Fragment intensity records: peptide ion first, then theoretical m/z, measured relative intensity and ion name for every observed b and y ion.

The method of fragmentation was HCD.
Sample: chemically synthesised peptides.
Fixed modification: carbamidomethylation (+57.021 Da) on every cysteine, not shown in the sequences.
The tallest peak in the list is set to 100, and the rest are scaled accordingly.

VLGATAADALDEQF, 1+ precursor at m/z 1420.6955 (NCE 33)
166.086 15 y1
213.160 40 b2
270.181 68 b3
294.145 39 y2
341.218 51 b4
423.187 13 y3
442.266 24 b5
513.303 71 b6
538.214 6 y4
584.340 51 b7
651.298 11 y5
699.367 100 b8
722.336 7 y6
770.404 69 b9
883.488 12 b10
998.515 10 b11

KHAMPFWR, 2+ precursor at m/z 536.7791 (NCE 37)
175.119 27 y1
266.161 6 b2
337.198 3 b3
361.198 3 y2
468.239 3 b4
472.732 28 y7++
508.267 5 y3
605.319 45 y4
736.360 45 y5
807.397 100 y6
944.456 16 y7

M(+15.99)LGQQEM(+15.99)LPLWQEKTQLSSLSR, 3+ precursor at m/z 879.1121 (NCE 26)
175.119 9 y1
261.127 40 b2
262.151 5 y2
318.148 12 b3
446.207 10 b4
549.299 12 y5
574.265 13 b5
638.846 16 y11++
662.383 10 y6
703.308 8 b6
731.886 20 y12++
790.442 10 y7
836.954 100 y14++
850.343 6 b7
891.489 22 y8
893.497 25 y15++
967.014 42 y16++
1019.584 11 y9
1031.536 56 y17++
1087.535 19 b18++
1095.565 42 y18++
1148.627 10 y10
1159.594 16 y19++
1188.105 79 y20++
1276.686 13 y11
1672.902 10 y14

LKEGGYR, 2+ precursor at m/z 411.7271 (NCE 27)
175.119 7 y1
242.186 13 b2
355.185 33 y6++
371.229 5 b3
452.225 27 y4
581.268 100 y5
709.363 12 y6

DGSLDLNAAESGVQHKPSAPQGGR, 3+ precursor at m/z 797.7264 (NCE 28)
175.119 15 y1
260.088 41 b3
488.199 29 b5
514.273 13 y5
601.283 11 b6
659.852 11 y13++
703.368 25 y14++
767.890 25 y15++
769.395 45 y8
786.363 17 b8
803.408 45 y16++
838.927 56 y17++
895.948 100 y18++
952.490 44 y19++
1010.004 64 y20++
1066.546 15 y21++

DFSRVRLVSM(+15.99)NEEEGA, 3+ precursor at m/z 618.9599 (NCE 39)
147.076 100 y2
263.103 8 b2
381.206 10 b6++
437.748 3 b7++
487.283 13 b8++
506.236 6 b4
530.799 23 b9++
604.316 18 b10++
661.338 33 b11++
725.859 19 b12++
790.380 25 b13++
854.902 7 b14++

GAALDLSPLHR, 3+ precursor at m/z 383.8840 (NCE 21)
129.066 64 b2
175.119 11 y1
200.103 39 b3
261.661 35 y4++
305.177 30 y5++
312.178 13 y2
313.187 5 b4
361.719 25 y6++
419.233 96 y7++
425.262 7 y3
428.214 3 b5
475.775 78 y8++
511.293 84 y9++
522.315 100 y4
609.347 72 y5
722.431 22 y6
837.458 45 y7
838.467 18 b9